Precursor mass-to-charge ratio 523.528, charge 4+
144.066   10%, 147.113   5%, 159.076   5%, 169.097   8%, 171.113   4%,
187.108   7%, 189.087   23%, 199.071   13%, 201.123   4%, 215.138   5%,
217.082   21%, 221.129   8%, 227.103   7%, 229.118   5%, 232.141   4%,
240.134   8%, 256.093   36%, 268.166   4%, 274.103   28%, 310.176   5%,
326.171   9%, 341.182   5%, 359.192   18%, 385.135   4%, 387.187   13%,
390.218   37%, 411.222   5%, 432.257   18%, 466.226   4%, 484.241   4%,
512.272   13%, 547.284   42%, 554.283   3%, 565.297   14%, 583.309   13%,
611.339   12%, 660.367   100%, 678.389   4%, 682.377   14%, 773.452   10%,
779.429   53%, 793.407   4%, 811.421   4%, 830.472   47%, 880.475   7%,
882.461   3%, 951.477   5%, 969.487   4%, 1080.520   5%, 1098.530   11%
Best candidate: EKPEVIDASELTPAVTTYK
ID confidence: 99%
Competing matches: none in contention
Modifications: none
Formula: C93H151N21O33
Calculated monoisotopic mass: 2090.0783 Da
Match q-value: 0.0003
Protein's organism: Streptococcus sp.
Precursor neutral mass: 2090.083 Da
Order taken from the database: E1-E4, I6-D7
Fragment ions: 147.11 = y1; 169.10 = b3-18^2+; 240.13 = b2-18; 256.09 = internal DAS-18; 268.17 = internal PAV; 274.10 = internal DAS; 310.18 = y2; 326.17 = internal PEV; 387.19 = internal IDAS; 390.22 = y7^2+; 411.22 = y3; 466.23 = b4-18; 484.24 = b4; 512.27 = y4; 554.28 = internal PEVID; 565.30 = b5-18; 583.31 = b5; 611.34 = y5; 682.38 = y6; 779.43 = y7; 793.41 = b7-18; 811.42 = b7; 880.48 = y8; 882.46 = b8; 951.48 = b9-18; 969.49 = b9; 1080.52 = b10-18; 1098.53 = b10

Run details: The sample was taken from Mus musculus. Sample conditions: material: brain. Peptides were generated by digestion with trypsin. For these measurements the instrument was Q Exactive.